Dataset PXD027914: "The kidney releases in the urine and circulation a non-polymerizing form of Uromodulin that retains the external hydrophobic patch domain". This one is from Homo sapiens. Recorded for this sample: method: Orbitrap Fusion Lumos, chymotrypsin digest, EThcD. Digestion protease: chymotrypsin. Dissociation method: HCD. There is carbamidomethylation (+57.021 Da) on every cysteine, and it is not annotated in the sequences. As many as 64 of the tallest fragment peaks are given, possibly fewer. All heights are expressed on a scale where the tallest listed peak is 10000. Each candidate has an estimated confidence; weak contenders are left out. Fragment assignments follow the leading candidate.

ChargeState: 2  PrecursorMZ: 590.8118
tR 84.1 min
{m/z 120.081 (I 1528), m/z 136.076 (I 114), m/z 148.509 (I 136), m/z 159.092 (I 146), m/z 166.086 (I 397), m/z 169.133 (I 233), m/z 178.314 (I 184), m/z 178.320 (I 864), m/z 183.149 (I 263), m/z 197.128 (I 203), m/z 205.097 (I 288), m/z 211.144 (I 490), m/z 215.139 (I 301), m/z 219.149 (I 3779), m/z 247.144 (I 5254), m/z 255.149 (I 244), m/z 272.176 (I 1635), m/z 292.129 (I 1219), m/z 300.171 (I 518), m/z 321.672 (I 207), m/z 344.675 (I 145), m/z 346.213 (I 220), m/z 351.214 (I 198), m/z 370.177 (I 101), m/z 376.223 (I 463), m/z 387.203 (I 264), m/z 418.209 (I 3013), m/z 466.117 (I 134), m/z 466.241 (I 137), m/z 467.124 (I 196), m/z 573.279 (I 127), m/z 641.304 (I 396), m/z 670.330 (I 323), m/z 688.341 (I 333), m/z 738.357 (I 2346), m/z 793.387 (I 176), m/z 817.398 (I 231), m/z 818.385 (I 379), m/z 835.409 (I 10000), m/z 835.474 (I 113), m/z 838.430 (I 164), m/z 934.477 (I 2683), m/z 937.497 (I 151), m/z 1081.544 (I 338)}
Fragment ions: 166.086 = y1; 370.177 = y3; 641.304 = y5; 738.357 = y6; 835.409 = y7; 418.209 = y7++; 934.477 = y8; 1081.544 = y9; 247.144 = b2; 346.213 = b3; 817.398 = y7-H2O; 818.385 = y7-NH3; 219.149 = a2; 169.133 = int. VP-CO; 197.128 = int. VP; 205.097 = int. GF; 351.214 = int. PPR; 466.241 = int. PPRD; 573.279 = int. PRDGF; 670.330 = int. PPRDGF; 120.081 = imm(F)
Top hit: VFVPPRDGFF (prob. 99%)
Mods: none; Calculated mass: 1179.6077 Da; Precursor mass error: +1.2 ppm; Share of listed intensity explained: 79%; Cleavages seen: 7 of 9; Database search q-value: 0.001; Measured neutral mass: 1179.609 Da; Termini: one end was not made by the enzyme